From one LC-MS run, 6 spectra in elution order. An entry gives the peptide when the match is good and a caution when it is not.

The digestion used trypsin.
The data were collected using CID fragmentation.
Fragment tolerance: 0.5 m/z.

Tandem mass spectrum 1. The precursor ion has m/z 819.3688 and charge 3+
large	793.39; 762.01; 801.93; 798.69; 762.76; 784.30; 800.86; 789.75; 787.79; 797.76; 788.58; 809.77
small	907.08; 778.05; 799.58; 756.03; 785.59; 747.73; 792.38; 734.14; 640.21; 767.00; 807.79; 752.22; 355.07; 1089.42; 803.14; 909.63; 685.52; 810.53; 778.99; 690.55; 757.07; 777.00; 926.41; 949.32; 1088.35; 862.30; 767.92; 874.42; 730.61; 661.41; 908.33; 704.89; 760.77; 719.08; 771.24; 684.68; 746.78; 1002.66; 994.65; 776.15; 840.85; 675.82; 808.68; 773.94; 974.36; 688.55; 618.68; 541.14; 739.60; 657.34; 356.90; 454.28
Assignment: [Carbamidomethyl]-DERFEQSASNFYQQQAEGHK
Confidence: 25%
Also possible: DE[Carbamidomethyl]RFEQSASNFYQQQAEGHK, 5%
Neutral mass: 2455.085 Da
Fragment assignments, taking the likeliest candidate:
mz,ion
541.14,y5
1088.35,y9
618.68,y10++
797.76,y14++
926.41,y16++
762.01,y19+++
734.14,b5
862.30,b6
949.32,b7
454.28,y8-H2O++
1089.42,b9-H2O
719.08,y12++ or y18+++

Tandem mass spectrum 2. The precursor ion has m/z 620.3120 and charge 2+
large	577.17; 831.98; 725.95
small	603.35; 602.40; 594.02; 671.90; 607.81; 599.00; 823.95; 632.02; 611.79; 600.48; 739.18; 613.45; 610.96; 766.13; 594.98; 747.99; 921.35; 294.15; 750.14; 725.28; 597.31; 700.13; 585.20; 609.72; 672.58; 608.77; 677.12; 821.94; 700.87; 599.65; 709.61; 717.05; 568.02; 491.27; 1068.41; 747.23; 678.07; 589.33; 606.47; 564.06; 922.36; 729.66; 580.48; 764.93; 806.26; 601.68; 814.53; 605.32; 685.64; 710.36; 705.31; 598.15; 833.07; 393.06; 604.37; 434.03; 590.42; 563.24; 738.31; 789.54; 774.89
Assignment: [Carbamidomethyl]-GGFDWNLVFK
Confidence: 35%
Also possible: n/a
Neutral mass: 1238.609 Da
Fragment assignments:
mz,ion
294.15,y2
393.06,y3
806.26,y6
921.35,y7
1068.41,y8
563.24,y9++
434.03,b4
789.54,y6-NH3
922.36,y7 M+1

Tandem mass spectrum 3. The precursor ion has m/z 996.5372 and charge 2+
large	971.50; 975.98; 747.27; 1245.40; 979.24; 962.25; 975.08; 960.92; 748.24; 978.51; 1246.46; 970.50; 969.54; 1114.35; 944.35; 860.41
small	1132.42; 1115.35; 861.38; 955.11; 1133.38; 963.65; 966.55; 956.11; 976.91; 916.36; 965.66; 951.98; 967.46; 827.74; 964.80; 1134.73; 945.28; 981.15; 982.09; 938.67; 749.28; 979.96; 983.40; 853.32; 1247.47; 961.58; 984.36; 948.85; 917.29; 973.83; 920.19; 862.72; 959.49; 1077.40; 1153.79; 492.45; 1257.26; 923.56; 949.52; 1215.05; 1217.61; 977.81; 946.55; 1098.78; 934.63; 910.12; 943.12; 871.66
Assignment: unknown
Neutral mass: 1991.060 Da

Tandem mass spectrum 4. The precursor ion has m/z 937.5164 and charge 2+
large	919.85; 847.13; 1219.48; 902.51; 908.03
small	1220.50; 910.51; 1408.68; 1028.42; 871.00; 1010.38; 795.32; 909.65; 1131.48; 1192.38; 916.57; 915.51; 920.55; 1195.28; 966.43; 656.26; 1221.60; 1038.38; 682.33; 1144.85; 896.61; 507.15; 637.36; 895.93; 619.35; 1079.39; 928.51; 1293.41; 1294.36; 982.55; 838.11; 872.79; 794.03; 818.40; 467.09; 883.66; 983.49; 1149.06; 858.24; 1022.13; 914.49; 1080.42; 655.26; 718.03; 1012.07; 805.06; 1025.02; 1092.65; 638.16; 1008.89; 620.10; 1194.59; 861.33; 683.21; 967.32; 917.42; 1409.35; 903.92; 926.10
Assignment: GPQALSTPTLLLTGTQLY
Confidence: 85%
Also possible: n/a
Modifications: none
Molecular formula: C85H140N20O27
Calculated monoisotopic mass: 1873.0197 Da
Bonds covered: 6 of 17
Neutral mass: 1873.018 Da
Fragment assignments:
mz,ion
682.33,y6
795.32,y7
1219.48,y11
467.09,b5
655.26,b7
966.43,b10
1079.39,b11
1192.38,b12
1293.41,b13
507.15,y4-NH3
928.51,p-H2O++
967.32,b10 M+1
1080.42,b11 M+1
1220.50,y11 M+1
1294.36,b13 M+1

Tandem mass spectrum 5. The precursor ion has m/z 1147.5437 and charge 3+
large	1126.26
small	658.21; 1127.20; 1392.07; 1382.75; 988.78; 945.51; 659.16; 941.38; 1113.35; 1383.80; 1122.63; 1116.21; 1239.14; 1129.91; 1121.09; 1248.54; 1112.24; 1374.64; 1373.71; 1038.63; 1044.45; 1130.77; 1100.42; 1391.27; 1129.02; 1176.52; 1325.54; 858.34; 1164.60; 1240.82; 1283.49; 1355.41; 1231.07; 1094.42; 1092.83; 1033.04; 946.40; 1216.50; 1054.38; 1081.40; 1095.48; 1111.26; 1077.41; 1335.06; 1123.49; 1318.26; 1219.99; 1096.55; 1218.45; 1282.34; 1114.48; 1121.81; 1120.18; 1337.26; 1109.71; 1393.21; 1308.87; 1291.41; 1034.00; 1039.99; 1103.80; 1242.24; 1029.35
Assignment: SDDELLDDFFHDQSTATSQAGTLSSIPTALTR via the M+1 peak
Confidence: 50%
Also possible: n/a
Neutral mass: 3439.609 Da (M+1 peak)
Fragment assignments:
mz,ion
658.21,y6
945.51,y9
1392.07,b26++
1113.35,y22-H2O++
1239.14,b23-H2O++
1382.75,b26-H2O++
946.40,y9 M+1

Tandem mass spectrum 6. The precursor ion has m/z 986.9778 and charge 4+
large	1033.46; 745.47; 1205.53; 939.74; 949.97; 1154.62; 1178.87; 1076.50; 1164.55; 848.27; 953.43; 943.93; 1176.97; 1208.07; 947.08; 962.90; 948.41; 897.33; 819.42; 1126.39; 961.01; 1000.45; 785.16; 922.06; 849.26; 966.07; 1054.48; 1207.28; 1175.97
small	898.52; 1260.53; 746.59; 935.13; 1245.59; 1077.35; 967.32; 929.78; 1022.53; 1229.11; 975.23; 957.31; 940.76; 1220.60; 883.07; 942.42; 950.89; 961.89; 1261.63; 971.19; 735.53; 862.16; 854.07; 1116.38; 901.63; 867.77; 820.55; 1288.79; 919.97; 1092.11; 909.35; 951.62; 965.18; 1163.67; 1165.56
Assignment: ALC[Carbamidomethyl]GFTEAAAQAAYLVGVSDPNSQAGQQGLVEPTQFAR, carrying a sodium ion in place of a proton (+21.982 Da) at an undetermined site
Confidence: 40%
Also possible: n/a
Neutral mass: 3943.882 Da
Fragment assignments:
mz,ion
848.27,y7
1245.59,y11
1033.46,y19++
1076.50,y20++
1126.39,y21++
1154.62,y22++
1260.53,y24++
849.26,y7 M+1